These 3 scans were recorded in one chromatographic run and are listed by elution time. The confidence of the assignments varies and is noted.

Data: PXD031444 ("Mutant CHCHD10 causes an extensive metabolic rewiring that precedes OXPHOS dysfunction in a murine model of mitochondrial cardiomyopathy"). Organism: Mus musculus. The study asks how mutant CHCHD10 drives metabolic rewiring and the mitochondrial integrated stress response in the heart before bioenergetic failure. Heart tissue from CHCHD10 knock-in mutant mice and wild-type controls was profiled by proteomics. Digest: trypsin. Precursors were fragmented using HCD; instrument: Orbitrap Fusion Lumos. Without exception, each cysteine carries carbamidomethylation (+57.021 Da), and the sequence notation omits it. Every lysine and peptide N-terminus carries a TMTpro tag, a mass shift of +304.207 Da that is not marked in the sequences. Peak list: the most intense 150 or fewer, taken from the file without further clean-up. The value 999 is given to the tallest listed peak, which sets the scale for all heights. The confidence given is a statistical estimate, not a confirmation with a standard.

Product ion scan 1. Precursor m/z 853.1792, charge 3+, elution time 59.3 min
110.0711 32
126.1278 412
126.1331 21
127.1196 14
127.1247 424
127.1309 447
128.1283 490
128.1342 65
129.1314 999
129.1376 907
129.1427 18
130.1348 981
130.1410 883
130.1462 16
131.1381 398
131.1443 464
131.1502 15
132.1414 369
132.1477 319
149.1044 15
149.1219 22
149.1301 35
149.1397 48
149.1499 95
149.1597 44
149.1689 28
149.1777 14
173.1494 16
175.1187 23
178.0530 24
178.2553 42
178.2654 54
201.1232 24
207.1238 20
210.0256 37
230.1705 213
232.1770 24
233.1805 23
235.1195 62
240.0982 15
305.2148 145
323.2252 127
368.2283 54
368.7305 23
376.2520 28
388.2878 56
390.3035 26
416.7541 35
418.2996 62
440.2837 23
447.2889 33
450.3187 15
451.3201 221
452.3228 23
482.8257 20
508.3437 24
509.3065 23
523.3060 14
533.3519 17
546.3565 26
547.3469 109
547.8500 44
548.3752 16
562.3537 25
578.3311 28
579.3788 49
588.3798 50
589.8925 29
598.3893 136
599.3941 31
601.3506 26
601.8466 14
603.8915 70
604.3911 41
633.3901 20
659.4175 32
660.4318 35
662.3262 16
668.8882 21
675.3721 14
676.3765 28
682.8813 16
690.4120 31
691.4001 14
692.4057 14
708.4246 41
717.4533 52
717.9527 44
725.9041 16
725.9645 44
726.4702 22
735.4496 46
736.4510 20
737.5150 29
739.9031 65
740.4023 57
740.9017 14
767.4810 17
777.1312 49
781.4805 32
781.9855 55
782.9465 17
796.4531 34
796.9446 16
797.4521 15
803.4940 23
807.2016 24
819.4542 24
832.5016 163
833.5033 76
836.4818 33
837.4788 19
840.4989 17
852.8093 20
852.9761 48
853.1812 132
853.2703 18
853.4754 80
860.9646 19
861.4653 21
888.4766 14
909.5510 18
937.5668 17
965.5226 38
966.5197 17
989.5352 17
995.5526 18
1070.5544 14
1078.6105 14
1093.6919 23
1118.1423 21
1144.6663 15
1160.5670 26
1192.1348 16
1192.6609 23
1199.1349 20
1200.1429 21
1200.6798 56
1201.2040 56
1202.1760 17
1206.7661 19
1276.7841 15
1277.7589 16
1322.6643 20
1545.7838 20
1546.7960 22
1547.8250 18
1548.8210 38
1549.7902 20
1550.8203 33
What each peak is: 110.0711: immonium H | 126.1278: tag reporter | 126.1331: tag reporter | 127.1196: tag reporter | 127.1247: tag reporter | 127.1309: tag reporter | 128.1283: tag reporter | 128.1342: tag reporter | 129.1314: tag reporter | 129.1376: tag reporter | 129.1427: tag reporter | 130.1348: tag reporter | 130.1410: tag reporter | 130.1462: tag reporter | 131.1381: tag reporter | 131.1443: tag reporter | 131.1502: tag reporter | 132.1414: tag reporter | 132.1477: tag reporter | 305.2148: cleaved tag | 368.2283: y3²⁺ | 368.7305: y3²⁺ isotope | 416.7541: y4²⁺ | 451.3201: y1 | 452.3228: y1 isotope | 482.8257: b3²⁺ | 547.3469: b4²⁺ | 547.8500: b4²⁺ isotope | 598.3893: y2 | 599.3941: y2 isotope | 603.8915: b5²⁺ | 604.3911: b5²⁺ isotope | 660.4318: b6²⁺ | 717.4533: b7²⁺ | 717.9527: b7²⁺ isotope | 735.4496: y3 | 736.4510: y3 isotope | 737.5150: b1 | 781.4805: b8²⁺ | 781.9855: b8²⁺ isotope | 796.9446: y10²⁺ | 797.4521: y10²⁺ isotope | 832.5016: y4 | 833.5033: y4 isotope | 1093.6919: b4 | 1206.7661: b5
Possible sequences: {"KQVEILNQYPHFK via the M+1 peak": 0.99}
PTMs: only the fixed ones; Backbone bonds with an ion: 11 of 12; Organism: Mus musculus

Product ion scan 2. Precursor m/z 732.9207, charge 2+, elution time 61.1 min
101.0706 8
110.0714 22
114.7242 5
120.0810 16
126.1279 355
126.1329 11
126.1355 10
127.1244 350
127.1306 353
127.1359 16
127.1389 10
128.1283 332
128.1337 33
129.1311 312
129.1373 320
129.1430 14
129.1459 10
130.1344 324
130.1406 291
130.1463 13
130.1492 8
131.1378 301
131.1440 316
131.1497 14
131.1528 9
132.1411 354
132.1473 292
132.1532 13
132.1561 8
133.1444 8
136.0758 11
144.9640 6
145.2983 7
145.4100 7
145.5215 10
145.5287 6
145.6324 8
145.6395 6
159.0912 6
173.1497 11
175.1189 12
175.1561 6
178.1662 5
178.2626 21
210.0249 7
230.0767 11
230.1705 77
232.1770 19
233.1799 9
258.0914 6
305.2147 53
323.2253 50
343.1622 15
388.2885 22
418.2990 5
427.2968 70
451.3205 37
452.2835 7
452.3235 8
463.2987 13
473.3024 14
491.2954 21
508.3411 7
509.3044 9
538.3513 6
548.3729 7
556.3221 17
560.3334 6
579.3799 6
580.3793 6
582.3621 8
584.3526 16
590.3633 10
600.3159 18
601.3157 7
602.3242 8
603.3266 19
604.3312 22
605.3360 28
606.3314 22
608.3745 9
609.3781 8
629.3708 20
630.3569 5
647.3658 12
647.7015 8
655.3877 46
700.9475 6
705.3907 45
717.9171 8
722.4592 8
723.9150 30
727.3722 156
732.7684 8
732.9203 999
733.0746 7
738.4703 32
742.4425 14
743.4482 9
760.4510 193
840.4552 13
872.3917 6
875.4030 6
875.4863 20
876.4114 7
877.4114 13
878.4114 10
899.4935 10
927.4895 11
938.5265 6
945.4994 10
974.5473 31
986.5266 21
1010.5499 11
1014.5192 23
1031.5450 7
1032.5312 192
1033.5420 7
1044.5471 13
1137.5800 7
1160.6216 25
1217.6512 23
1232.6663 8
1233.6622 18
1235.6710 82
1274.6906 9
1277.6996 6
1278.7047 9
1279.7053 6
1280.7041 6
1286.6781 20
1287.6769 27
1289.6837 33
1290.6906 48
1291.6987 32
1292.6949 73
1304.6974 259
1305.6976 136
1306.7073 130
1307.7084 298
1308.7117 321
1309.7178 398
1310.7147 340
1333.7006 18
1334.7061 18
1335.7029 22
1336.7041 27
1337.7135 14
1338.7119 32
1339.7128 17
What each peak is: 126.1279: tag reporter | 126.1329: tag reporter | 126.1355: tag reporter | 127.1244: tag reporter | 127.1306: tag reporter | 127.1359: tag reporter | 127.1389: tag reporter | 128.1283: tag reporter | 128.1337: tag reporter | 129.1311: tag reporter | 129.1373: tag reporter | 129.1430: tag reporter | 129.1459: tag reporter | 130.1344: tag reporter | 130.1406: tag reporter | 130.1463: tag reporter | 131.1378: tag reporter | 131.1440: tag reporter | 131.1497: tag reporter | 132.1411: tag reporter | 132.1473: tag reporter | 132.1532: tag reporter | 133.1444: tag reporter | 159.0912: immonium W | 305.2147: cleaved tag | 451.3205: y1 | 452.3235: y1 isotope | 463.2987: a1 | 491.2954: b1 | 538.3513: y2 | 590.3633: b2 | 723.9150: p-H2O²⁺ | 727.3722: b3 | 732.9203: p²⁺ | 738.4703: y4 | 840.4552: b4 | 875.4863: y5 | 899.4935: a5 | 927.4895: b5 | 974.5473: y6 | 986.5266: a6 | 1014.5192: b6
Possible sequences: {"WVDLSSK plus a sodium ion in place of a proton (+21.982 Da), site not determined": 0.40}

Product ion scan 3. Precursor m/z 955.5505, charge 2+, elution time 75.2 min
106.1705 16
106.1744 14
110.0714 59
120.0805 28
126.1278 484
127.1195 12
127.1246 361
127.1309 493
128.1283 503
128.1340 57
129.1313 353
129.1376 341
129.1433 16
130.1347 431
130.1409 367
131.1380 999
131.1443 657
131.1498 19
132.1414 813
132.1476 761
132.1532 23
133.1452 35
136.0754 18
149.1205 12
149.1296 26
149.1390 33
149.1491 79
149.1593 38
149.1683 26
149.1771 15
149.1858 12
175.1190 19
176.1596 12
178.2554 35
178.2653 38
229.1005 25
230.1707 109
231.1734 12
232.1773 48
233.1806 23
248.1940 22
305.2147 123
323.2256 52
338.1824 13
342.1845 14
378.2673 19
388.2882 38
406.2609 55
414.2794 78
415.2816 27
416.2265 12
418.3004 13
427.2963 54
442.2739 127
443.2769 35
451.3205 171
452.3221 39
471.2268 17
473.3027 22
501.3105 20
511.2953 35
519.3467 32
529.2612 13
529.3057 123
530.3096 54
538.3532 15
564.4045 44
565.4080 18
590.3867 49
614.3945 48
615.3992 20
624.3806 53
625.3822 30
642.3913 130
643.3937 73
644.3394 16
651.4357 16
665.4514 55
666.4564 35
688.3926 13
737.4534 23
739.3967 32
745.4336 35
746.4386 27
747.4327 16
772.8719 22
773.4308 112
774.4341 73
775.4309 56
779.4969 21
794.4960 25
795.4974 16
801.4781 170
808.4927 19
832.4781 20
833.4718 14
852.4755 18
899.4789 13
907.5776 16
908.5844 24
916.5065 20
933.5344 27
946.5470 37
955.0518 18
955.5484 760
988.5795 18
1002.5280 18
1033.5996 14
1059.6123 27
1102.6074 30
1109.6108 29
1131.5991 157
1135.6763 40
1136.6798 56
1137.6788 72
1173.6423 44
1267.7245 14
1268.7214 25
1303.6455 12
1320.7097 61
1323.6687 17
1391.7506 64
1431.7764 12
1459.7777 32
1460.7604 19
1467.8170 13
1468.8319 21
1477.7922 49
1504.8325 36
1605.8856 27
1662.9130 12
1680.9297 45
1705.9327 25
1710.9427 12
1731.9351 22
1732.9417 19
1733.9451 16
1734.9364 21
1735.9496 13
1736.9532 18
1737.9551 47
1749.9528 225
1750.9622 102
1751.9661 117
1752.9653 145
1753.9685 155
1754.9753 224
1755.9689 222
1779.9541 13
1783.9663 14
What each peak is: 120.0805: immonium F | 126.1278: tag reporter | 127.1195: tag reporter | 127.1246: tag reporter | 127.1309: tag reporter | 128.1283: tag reporter | 128.1340: tag reporter | 129.1313: tag reporter | 129.1376: tag reporter | 129.1433: tag reporter | 130.1347: tag reporter | 130.1409: tag reporter | 131.1380: tag reporter | 131.1443: tag reporter | 131.1498: tag reporter | 132.1414: tag reporter | 132.1476: tag reporter | 132.1532: tag reporter | 133.1452: tag reporter | 305.2147: cleaved tag | 378.2673: a1 | 406.2609: b1 | 451.3205: y1 | 452.3221: y1 isotope | 519.3467: b2 | 590.3867: b3 | 737.4534: b4 | 779.4969: y4 | 808.4927: b5 | 899.4789: y5-NH3 | 916.5065: y5 | 946.5470: p-H2O²⁺ | 955.5484: p²⁺ | 1102.6074: y7 | 1131.5991: b8 | 1173.6423: y8 | 1320.7097: y9 | 1391.7506: y10 | 1431.7764: a11 | 1459.7777: b11 | 1504.8325: y11
Possible sequences: {"TLAFASVDLTNK plus a sodium ion in place of a proton (+21.982 Da), site not determined": 0.90}
Organism: Mus musculus